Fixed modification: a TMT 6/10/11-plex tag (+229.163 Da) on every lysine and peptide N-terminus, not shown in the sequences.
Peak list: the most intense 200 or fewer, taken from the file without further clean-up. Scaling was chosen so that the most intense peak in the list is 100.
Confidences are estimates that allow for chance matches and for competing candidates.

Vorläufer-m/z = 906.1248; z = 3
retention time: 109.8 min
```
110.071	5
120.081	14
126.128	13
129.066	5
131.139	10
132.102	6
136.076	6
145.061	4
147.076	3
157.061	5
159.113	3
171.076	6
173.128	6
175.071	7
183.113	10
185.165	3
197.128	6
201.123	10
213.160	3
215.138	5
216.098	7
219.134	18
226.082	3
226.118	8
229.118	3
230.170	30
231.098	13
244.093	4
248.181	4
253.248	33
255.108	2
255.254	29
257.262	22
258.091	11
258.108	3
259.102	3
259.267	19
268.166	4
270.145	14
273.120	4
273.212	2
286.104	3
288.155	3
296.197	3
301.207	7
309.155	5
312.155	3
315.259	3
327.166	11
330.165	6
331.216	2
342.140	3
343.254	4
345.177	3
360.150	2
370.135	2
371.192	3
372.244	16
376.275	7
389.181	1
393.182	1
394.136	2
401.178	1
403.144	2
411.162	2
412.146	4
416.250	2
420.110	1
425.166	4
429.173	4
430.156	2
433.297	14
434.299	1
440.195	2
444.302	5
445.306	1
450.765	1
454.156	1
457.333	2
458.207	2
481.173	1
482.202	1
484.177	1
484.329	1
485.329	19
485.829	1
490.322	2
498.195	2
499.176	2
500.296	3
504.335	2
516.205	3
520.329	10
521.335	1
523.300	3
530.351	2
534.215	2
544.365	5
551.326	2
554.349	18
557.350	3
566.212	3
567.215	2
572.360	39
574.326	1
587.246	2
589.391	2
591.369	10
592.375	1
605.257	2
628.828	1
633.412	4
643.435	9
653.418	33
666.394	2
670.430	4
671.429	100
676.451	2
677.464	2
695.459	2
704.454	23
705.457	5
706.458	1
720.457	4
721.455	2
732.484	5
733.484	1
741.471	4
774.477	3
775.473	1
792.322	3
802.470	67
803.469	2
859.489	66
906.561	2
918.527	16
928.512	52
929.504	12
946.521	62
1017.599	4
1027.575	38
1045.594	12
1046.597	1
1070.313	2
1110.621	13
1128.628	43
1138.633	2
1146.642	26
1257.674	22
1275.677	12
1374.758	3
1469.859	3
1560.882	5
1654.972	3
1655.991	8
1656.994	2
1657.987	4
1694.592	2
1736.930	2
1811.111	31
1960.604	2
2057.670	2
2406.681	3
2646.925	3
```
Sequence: AALSVMGSVTEVLTAMSSSSGNTSSL (99%)
Mods: only the fixed ones | Formula: C109[13C]4H195N28[15N]O43S2 | Monoisotopic mass: 2715.3510 Da | Precursor mass error: +0.6 ppm | Share of listed intensity explained: 61% | Backbone bonds with an ion: 14 of 25 | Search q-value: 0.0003 | Source protein: Pyrophosphate--fructose 6-phosphate 1-phosphotransferase subunit alpha (PFP-ALPHA, A0A9D4WAF6) | Taxon: Pisum sativum | Precursor neutral mass: 2715.353 Da | Residues whose order the peaks leave open: L13-S24
Assignments: b(5) at 671.43, b(6) at 802.47, b(7) at 859.49, b(8) at 946.52, b(8)-H2O at 928.51, b(10)-H2O at 1128.63, b(4) at 572.36, b(9)-H2O at 1027.58, b(5)-H2O at 653.42, whole tag at 230.17, b(10) at 1146.64, b(11)-H2O at 1257.67, b(3) at 485.33, b(4)-H2O at 554.35, y(2) at 219.13, a(8) at 918.53, b(2) at 372.24, internal-TE at 231.10, reporter at 126.13, b(9) at 1045.59, b(11) at 1275.68, reporter at 131.14, y(2)-H2O at 201.12, a(5) at 643.44, internal-NT at 216.10, internal-SS at 175.07, b(1) at 301.21, y(1) at 132.10, internal-LT-H2O at 197.13, internal-VTE at 330.17, internal-LT at 215.14, internal-SS-H2O at 157.06, a(4) at 544.37, internal-GNT at 273.12, a(9) at 1017.60, internal-GS at 145.06, internal-SS-CO at 147.08, internal-EV at 229.12, internal-VL at 213.16, y(3)-H2O at 288.16, a(6) at 774.48, b(12) at 1374.76, internal-VTE-H2O at 312.16, internal-SGN at 259.10, internal-VL-CO at 185.17, internal-GSVT at 345.18, internal-GNT-H2O at 255.11, internal-SGNT at 360.15, a(3) at 457.33, a(1) at 273.21, b(6) 13C at 803.47, a(6) 13C at 775.47, b(9) 13C at 1046.60

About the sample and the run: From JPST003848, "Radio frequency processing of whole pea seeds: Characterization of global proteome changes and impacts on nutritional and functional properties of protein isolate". Organism(s): Lathyrus oleraceus subsp. oleraceus. Conditions of this sample: material: seed protein isolate. Digestion enzyme: trypsin. Data acquired on Q Exactive.